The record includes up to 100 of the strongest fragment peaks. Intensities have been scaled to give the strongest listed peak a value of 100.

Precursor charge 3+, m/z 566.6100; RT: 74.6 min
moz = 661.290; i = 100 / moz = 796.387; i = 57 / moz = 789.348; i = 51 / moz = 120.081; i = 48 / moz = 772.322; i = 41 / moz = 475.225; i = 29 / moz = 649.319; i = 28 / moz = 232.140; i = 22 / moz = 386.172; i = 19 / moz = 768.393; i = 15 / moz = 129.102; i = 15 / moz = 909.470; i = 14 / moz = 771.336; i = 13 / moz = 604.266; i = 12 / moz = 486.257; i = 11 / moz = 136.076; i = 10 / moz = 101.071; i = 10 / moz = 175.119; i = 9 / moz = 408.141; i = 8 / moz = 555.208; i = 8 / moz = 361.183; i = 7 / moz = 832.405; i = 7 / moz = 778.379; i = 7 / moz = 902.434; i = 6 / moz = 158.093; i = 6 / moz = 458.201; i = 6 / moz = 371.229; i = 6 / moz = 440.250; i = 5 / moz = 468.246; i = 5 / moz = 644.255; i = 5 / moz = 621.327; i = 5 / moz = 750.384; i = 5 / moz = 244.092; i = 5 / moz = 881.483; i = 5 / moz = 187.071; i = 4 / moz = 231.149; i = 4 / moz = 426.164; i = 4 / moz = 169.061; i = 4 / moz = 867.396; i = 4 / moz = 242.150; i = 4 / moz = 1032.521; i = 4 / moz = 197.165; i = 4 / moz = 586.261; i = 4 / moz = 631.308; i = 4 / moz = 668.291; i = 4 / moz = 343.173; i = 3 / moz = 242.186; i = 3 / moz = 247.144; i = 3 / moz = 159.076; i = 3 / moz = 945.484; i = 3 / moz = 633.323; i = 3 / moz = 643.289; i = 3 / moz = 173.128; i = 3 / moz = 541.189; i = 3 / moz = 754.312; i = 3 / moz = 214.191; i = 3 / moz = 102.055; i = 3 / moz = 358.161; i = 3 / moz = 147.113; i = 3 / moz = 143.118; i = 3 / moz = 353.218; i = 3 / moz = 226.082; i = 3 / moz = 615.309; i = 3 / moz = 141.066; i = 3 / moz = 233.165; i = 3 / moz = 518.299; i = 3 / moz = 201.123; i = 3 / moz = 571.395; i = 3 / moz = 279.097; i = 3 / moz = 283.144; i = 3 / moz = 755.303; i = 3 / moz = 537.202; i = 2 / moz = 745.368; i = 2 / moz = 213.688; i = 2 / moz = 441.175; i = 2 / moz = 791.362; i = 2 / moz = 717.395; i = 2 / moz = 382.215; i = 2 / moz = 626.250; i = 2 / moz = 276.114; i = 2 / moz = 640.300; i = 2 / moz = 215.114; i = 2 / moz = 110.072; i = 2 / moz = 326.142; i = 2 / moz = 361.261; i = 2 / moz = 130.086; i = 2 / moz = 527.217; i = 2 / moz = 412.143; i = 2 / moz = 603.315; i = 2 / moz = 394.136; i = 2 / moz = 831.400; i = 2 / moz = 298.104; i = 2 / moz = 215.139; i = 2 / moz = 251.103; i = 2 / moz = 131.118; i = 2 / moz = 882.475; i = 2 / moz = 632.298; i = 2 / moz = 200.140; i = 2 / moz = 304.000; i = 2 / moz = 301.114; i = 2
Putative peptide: KLEDYFIQGENEGR (99%)
Modified residues: none | Share of listed intensity explained: 79% | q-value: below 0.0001 | Order not shown by the fragments: K1-L2
Explained peaks:
101.071 → imm(Q)
102.055 → imm(E)
120.081 → imm(F)
136.076 → imm(Y)
158.093 → y1-NH3
159.076 → GE-CO internal
169.061 → GE-H2O internal
175.119 → y1
187.071 → GE internal
214.191 → a2
215.114 → y2-NH3
226.082 → EN-H2O internal
232.140 → y2
242.150 → IQ internal
242.186 → b2
244.092 → EN internal
251.103 → DY-CO internal
279.097 → DY internal
301.114 → GEN internal
343.173 → y3-H2O
353.218 → b3-H2O
358.161 → LED internal
361.183 → y3
371.229 → b3
386.172 → y7-H2O++
408.141 → EDY internal
426.164 → DYF internal
458.201 → y4-NH3
468.246 → b4-H2O
475.225 → y4
486.257 → b4
555.208 → EDYF internal
586.261 → y5-H2O
604.266 → y5
621.327 → a5
631.308 → b5-H2O
632.298 → b5-NH3
649.319 → b5
661.290 → y6
768.393 → a6
771.336 → y7-H2O
772.322 → y7-NH3
778.379 → b6-H2O
789.348 → y7
796.387 → b6
902.434 → y8
909.470 → b7

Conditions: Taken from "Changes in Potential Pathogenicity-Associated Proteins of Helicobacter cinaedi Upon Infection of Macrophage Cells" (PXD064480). The sample material stems from Helicobacter cinaedi CCUG 18818 = ATCC BAA-847. Sample details: strain: ATCC BAA-847. Digestion protease: trypsin. Data were collected on Q Exactive HF.